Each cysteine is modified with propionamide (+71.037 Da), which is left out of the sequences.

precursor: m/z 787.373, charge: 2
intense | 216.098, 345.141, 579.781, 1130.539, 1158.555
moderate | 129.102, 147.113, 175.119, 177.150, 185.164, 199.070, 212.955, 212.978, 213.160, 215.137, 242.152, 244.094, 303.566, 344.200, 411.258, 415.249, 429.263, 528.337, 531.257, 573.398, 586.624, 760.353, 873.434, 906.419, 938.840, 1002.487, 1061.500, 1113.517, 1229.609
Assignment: TNEVQELQNDLDR - near certain, 99%
Molecular formula: C63H104N20O27
Calculated monoisotopic mass: 1572.7380 Da
Explained intensity: 43%
Order not shown by the fragments: T1-N2, Q8-D12
Peak labels: y1 (175.12); y6 (760.35); y7 (873.43); y8 (1002.49); y9 (1130.54); y10 (1229.61); b2 (216.10); b3 (345.14); y9-17 (1113.52); b2-17 (199.07); internal NE (244.09)

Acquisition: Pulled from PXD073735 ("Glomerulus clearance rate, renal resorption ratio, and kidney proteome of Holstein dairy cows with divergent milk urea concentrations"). Species: Bos taurus. The protease here was trypsin. Measured on Q Exactive HF.